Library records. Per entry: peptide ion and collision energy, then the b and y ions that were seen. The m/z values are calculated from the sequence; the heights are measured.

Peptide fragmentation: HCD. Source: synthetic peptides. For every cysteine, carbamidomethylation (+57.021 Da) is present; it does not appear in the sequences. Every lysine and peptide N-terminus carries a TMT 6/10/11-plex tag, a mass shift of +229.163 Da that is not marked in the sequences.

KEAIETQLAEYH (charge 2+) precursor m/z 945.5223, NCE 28
1734.968/50 b11
1571.905/110 b10
1442.862/80 b9
1371.825/90 b8
1258.741/70 b7
1174.574/10 y10
1130.682/30 b6
1029.635/70 b5
990.453/30 y8
900.592/60 b4
867.988/510 b11++
861.410/40 y7
787.508/30 b3
786.456/1000 b10++
760.362/10 y6
721.935/290 b9++
716.471/40 b2
686.416/230 b8++
632.304/50 y5
629.874/170 b7++
587.428/40 b1
565.845/20 b6++
519.220/120 y4
448.183/120 y3
319.140/310 y2
156.077/420 y1

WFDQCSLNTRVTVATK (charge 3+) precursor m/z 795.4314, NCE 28
985.022/250 y15++
911.488/125 y14++
853.975/1000 y13++
847.545/125 y6
769.375/125 b10++
748.477/125 y5
678.345/750 b3
548.361/125 y3
416.250/250 b1
376.276/125 y1

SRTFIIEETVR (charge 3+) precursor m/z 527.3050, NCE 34
1306.720/40 b9
1205.673/30 b8
1107.604/50 y9
1076.630/20 b7
1006.557/90 y8
947.588/30 b6
859.488/180 y7
834.503/50 b5
746.404/640 y6
721.419/40 b4
703.398/300 b10++
653.864/880 b9++
633.320/740 y5
632.356/190 y10++
603.340/940 b8++
538.819/650 b7++
504.278/450 y4
474.297/250 b6++
473.303/20 b2
430.248/20 y7++
417.755/210 b5++
375.235/380 y3
373.706/50 y6++
361.213/150 b4++
287.679/120 b3++
274.187/100 y2
237.155/270 b2++
175.119/1000 y1

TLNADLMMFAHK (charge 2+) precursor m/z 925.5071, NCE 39
1519.796/60 y11
1474.738/50 b11
1406.712/70 y10
1337.679/200 b10
1292.669/80 y9
1266.642/250 b9
1221.632/70 y8
1119.574/380 b8
1106.605/240 y7
993.521/170 y6
988.534/490 b7
862.481/170 y5
857.493/470 b6
744.409/960 b5
731.440/310 y4
629.382/170 b4
584.372/400 y3
558.345/340 b3
513.335/840 y2
444.302/310 b2
376.276/1000 y1
331.218/610 b1

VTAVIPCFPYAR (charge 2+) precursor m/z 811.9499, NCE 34
1294.661/720 y11
1193.614/250 y10
1122.576/270 y9
1117.628/150 b8
1023.508/340 y8
970.559/80 b7
910.424/940 y7
713.476/1000 b5
600.392/740 b4
506.272/110 y4
501.323/380 b3
430.286/260 b2
329.239/750 b1
175.119/290 y1

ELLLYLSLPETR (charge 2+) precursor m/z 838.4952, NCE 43
1317.778/70 y11
1204.694/80 y10
1091.609/170 y9
1061.644/60 b7
978.525/210 y8
974.612/120 b6
861.528/380 b5
815.462/120 y7
702.378/140 y6
698.465/720 b4
615.346/70 y5
585.381/840 b3
502.262/300 y4
472.297/800 b2
359.213/1000 b1
276.167/780 y2
175.119/470 y1

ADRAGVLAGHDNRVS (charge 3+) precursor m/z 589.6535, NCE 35
1040.605/20 b9
968.491/30 y9
855.407/90 y8
784.370/80 y7
727.348/30 y6
703.871/60 b12++
676.363/90 y13++
646.849/1000 b11++
534.283/20 y10++
520.806/60 b9++
492.295/60 b8++
484.749/40 y9++
475.262/730 y4
456.777/70 b7++
428.207/20 y8++
416.234/70 b2
400.235/40 b6++
392.688/30 y7++
364.178/60 y6++
361.219/20 y3
286.671/30 b3++
106.050/20 y1

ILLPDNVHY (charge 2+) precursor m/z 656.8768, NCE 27
994.613/750 b7
970.499/40 y8
895.545/240 b6
781.502/150 b5
744.331/80 y6
569.422/250 b3
566.340/1000 b8++
532.251/100 y4
456.338/70 b2
418.208/50 y3
343.254/500 b1
319.140/760 y2

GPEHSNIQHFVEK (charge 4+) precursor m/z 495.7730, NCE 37
1092.564/150 b8
1016.573/20 y6
964.505/70 b7
888.514/90 y5
851.421/50 b6
751.455/370 y4
738.383/10 b11++
737.378/40 b5
734.399/20 y10++
688.849/10 b10++
665.869/100 y9++
650.346/90 b4
622.353/50 y8++
615.315/180 b9++
604.387/870 y3
565.332/10 y7++
546.785/660 b8++
513.287/730 b3
508.790/10 y6++
505.318/1000 y2
489.935/10 y10+++
482.756/490 b7++
459.568/20 b10+++
444.761/100 y5++
426.214/590 b6++
410.546/120 b9+++
384.244/30 b2
376.276/430 y1
369.193/160 b5++
325.677/280 b4++
287.192/150 b1

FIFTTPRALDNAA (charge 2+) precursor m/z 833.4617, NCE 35
1289.685/210 y12
1176.601/210 y11
1029.532/120 y10
928.485/40 y9
839.486/340 b5
827.437/200 y8
788.938/60 b12++
753.419/160 b11++
738.439/180 b4
696.398/940 b10++
638.884/80 b9++
637.391/210 b3
546.824/120 b7++
490.323/560 b2
377.239/1000 b1
161.092/30 y2

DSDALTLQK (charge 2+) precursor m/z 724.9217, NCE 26
1104.646/200 y8
1073.568/250 b8
1017.614/90 y7
945.509/200 b7
902.587/740 y6
832.425/220 b6
831.550/170 y5
731.377/370 b5
718.466/410 y4
618.293/260 b4
617.418/270 y3
547.256/1000 b3
504.334/320 y2
432.229/90 b2
376.276/410 y1
345.197/290 b1

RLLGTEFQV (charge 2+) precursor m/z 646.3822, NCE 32
1174.678/20 b8
1046.620/130 b7
899.551/160 b6
770.509/30 b5
669.461/20 b4
612.439/50 b3
587.843/1000 b8++
523.813/300 b7++
499.355/20 b2
450.279/470 b6++
393.213/30 y3
386.271/50 b1
385.758/30 b5++
335.234/10 b4++
246.145/100 y2
118.086/30 y1